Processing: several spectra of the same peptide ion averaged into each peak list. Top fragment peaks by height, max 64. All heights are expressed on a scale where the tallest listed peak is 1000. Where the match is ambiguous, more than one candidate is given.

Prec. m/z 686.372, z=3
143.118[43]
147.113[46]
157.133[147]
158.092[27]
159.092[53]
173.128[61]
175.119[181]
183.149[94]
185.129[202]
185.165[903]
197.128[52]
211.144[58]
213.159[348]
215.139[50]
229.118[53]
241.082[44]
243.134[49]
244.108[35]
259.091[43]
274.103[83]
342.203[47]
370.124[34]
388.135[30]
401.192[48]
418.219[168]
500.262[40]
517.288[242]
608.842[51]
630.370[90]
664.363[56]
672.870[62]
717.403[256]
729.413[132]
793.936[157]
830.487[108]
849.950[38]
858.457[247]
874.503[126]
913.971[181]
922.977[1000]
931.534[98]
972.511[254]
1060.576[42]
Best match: IVEEELQRETLSIVGWR
Chance of being right: 0.99
Elemental formula: C91H149N25O29
Theoretical neutral mass: 2056.0953 Da
Share of listed intensity explained: 86%
Species: Escherichia coli
Residues whose order the peaks leave open: G15-W16
Fragment annotation:
158.09 → y(1)-NH3
159.09 → imm W
175.12 → y(1)
185.17 → a(2)
197.13 → internal TL-H2O
213.16 → b(2)
215.14 → internal TL
229.12 → internal VE
241.08 → internal EE-H2O
243.13 → internal EL
244.11 → internal GW
259.09 → internal EE
342.20 → b(3)
370.12 → internal EEE-H2O
388.14 → internal EEE
401.19 → y(3)-NH3
418.22 → y(3)
500.26 → y(4)-NH3
517.29 → y(4)
608.84 → y(10)^2
630.37 → y(5)
664.36 → y(11)-NH3^2
672.87 → y(11)^2
717.40 → y(6)
729.41 → y(12)^2
793.94 → y(13)^2
830.49 → y(7)
849.95 → y(14)-NH3^2
858.46 → y(14)^2
913.97 → y(15)-H2O^2
922.98 → y(15)^2
931.53 → y(8)
972.51 → y(16)^2
1060.58 → y(9)

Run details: Sample source (organism): Escherichia coli. Ion dissociation was performed by HCD.